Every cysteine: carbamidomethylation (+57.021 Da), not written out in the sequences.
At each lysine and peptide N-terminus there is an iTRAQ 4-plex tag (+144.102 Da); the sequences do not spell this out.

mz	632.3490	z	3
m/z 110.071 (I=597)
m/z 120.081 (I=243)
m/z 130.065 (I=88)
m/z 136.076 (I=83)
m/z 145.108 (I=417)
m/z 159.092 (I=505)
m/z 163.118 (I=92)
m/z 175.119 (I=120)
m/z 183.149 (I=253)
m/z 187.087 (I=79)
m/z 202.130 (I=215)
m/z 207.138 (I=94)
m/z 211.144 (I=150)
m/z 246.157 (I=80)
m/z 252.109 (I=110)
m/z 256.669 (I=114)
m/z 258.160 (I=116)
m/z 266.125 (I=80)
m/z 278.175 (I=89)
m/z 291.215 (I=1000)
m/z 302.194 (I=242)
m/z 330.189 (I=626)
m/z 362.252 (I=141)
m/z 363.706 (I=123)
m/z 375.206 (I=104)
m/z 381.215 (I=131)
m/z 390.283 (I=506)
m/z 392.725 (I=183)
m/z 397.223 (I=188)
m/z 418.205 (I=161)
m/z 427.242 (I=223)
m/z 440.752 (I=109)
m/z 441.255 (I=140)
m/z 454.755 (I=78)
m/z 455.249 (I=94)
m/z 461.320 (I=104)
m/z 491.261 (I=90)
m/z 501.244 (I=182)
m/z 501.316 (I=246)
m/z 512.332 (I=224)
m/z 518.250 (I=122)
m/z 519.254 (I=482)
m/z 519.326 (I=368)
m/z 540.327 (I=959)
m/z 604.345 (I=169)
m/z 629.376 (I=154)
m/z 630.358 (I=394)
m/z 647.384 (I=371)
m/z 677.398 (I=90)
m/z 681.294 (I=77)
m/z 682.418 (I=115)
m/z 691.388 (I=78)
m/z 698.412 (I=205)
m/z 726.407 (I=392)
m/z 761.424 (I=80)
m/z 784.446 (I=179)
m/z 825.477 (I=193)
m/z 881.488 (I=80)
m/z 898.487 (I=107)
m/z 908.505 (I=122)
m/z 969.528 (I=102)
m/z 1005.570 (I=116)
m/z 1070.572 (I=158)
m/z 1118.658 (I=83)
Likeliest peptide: GQPIWVTANHQEVK
Probability: 99%
Not ruled out: n/a
Modifications: only the fixed ones
Elemental formula: C80[13C]6H135N23[15N]2O23
Bond coverage: 13 of 13
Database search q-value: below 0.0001
Source protein: Ectonucleotide pyrophosphatase/phosphodiesterase family member 1 (Enpp1, P06802)
Location: 285-298
Protein's organism: Mus musculus
Measured neutral mass: 1894.025 Da
Fragment assignments:
m/z 110.071 (I=597) imm. H
m/z 120.081 (I=243) n/a
m/z 130.065 (I=88) n/a
m/z 136.076 (I=83) n/a
m/z 145.108 (I=417) whole tag
m/z 159.092 (I=505) imm. W
m/z 163.118 (I=92) n/a
m/z 175.119 (I=120) n/a
m/z 183.149 (I=253) int PI-CO
m/z 187.087 (I=79) n/a
m/z 202.130 (I=215) b1
m/z 207.138 (I=94) n/a
m/z 211.144 (I=150) int PI
m/z 246.157 (I=80) n/a
m/z 252.109 (I=110) int NH
m/z 256.669 (I=114) n/a
m/z 258.160 (I=116) n/a
m/z 266.125 (I=80) int HQ
m/z 278.175 (I=89) n/a
m/z 291.215 (I=1000) y1
m/z 302.194 (I=242) a2
m/z 330.189 (I=626) b2
m/z 362.252 (I=141) n/a
m/z 363.706 (I=123) n/a
m/z 375.206 (I=104) n/a
m/z 381.215 (I=131) n/a
m/z 390.283 (I=506) y2
m/z 392.725 (I=183) y5 2+
m/z 397.223 (I=188) int PIW
m/z 418.205 (I=161) n/a
m/z 427.242 (I=223) b3
m/z 440.752 (I=109) n/a
m/z 441.255 (I=140) n/a
m/z 454.755 (I=78) n/a
m/z 455.249 (I=94) n/a
m/z 461.320 (I=104) n/a
m/z 491.261 (I=90) n/a
m/z 501.244 (I=182) n/a
m/z 501.316 (I=246) y3-H2O
m/z 512.332 (I=224) a4
m/z 518.250 (I=122) n/a
m/z 519.254 (I=482) n/a
m/z 519.326 (I=368) y3
m/z 540.327 (I=959) b4
m/z 604.345 (I=169) n/a
m/z 629.376 (I=154) y4-H2O
m/z 630.358 (I=394) y4-NH3
m/z 647.384 (I=371) y4
m/z 677.398 (I=90) n/a
m/z 681.294 (I=77) n/a
m/z 682.418 (I=115) n/a
m/z 691.388 (I=78) n/a
m/z 698.412 (I=205) a5
m/z 726.407 (I=392) b5
m/z 761.424 (I=80) n/a
m/z 784.446 (I=179) y5
m/z 825.477 (I=193) b6
m/z 881.488 (I=80) n/a
m/z 898.487 (I=107) y6
m/z 908.505 (I=122) b7-H2O
m/z 969.528 (I=102) y7
m/z 1005.570 (I=116) n/a
m/z 1070.572 (I=158) y8
m/z 1118.658 (I=83) n/a

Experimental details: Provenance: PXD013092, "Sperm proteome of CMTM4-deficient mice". Sample species: Mus musculus. Conditions of this sample: material: sperm; itraq mix: Cmtm4 knockout and wild type. The enzyme used for digestion was trypsin. The instrument used was Q Exactive.